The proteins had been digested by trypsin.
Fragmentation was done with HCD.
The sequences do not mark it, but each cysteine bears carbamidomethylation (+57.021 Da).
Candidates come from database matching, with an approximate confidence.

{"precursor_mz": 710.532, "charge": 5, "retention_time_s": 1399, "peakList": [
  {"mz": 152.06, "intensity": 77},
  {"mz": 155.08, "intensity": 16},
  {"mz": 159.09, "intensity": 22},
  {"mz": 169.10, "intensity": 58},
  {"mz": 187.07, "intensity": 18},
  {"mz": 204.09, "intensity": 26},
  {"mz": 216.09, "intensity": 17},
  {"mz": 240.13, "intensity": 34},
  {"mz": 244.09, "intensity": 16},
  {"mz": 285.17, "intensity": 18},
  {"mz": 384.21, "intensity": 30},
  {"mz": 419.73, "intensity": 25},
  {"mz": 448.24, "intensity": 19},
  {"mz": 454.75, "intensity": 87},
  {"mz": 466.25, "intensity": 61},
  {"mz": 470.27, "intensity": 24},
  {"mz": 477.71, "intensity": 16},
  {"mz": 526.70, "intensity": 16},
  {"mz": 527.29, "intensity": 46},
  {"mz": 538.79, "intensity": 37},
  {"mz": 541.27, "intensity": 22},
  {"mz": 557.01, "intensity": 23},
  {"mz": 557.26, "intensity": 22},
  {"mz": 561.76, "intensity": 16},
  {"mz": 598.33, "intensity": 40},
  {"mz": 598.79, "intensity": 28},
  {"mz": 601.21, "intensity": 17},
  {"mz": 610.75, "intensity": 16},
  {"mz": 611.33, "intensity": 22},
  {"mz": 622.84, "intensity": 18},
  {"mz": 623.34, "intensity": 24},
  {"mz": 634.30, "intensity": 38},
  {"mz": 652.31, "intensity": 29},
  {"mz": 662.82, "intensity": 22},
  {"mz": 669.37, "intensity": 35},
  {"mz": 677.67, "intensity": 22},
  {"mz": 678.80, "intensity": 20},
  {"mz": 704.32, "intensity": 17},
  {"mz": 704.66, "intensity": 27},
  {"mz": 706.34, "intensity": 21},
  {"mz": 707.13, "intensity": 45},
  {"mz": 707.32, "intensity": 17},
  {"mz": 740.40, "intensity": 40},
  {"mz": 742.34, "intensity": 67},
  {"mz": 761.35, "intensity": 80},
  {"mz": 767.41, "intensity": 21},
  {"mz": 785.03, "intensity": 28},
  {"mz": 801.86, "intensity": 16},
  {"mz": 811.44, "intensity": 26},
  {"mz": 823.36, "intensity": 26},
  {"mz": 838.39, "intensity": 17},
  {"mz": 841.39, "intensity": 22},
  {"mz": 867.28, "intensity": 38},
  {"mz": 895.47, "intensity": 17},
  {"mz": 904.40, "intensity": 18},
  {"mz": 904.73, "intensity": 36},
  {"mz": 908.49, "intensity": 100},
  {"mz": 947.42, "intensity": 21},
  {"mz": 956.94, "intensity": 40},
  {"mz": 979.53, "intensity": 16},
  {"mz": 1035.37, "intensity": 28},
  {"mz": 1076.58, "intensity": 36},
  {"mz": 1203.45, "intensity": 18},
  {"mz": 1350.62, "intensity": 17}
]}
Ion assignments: y4 466.25; y6 652.31; y7 838.39; y13 1350.62; y16 2+ 841.39; y19 2+ 956.94; y22 3+ 742.34; y23 3+ 761.35; y25 3+ 823.36; b2 285.17; b6 611.33; b8 767.41; b8 2+ 384.21; b9 2+ 419.73; b10 895.47; b10 2+ 448.24; b12 2+ 541.27; b13 2+ 598.79; b14 2+ 634.30; b15 2+ 662.82; b26 3+ 785.03; PAA internal 240.13; GGE internal 244.09; imm(W) 159.09
Interpretation: QRPAGTVGAGGEDAGPSQSSGPPHGPAASEWGEPHGR (probable, 90%)
Mods: none | Formula: C148H222N50O53 | Calculated mass: 3547.6213 Da | Intensity explained: 37%